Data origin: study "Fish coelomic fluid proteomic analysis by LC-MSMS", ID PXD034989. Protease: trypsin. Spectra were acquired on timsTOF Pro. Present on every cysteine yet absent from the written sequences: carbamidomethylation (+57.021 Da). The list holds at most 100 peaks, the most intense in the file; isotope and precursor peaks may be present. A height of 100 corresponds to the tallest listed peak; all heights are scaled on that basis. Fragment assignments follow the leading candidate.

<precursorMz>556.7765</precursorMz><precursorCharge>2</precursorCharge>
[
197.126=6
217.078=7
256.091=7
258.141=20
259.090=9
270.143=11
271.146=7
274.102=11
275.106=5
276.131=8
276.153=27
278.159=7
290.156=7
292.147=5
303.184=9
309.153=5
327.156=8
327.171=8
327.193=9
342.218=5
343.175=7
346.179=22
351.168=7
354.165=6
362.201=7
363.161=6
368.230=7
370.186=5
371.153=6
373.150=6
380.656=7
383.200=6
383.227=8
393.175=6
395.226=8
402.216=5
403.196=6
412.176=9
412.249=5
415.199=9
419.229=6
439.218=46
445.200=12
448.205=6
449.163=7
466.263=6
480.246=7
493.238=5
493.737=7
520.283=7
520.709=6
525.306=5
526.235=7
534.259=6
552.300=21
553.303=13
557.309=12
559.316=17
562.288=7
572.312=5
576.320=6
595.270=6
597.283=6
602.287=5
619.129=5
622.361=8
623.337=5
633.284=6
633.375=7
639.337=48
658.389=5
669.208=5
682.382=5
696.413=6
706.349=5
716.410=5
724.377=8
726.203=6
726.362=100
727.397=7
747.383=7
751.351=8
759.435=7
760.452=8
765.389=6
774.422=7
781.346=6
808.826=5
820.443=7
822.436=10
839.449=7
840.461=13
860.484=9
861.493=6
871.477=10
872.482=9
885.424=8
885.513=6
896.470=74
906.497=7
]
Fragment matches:
- y2 +EK, 276.153
- y3 +Y, 439.218
- y4 +I, 552.300
- y5 +S, 639.337
- y6 +S, 726.362
- y7 +L, 839.449
- y8 +G, 896.470
- b2 +SE, 217.078
- b3 +G, 274.102
- y2-H2O, 258.141
- b3-H2O, 256.091
- b3 iso1, 275.106
- y4 iso1, 553.303
Sequences that fit: {"SEGLSSIYEK": "secure"}
Mods: none | Monoisotopic mass: 1111.5397 Da | Observed mass: 1111.538 Da | Residues whose order the peaks leave open: S1-E2, E9-K10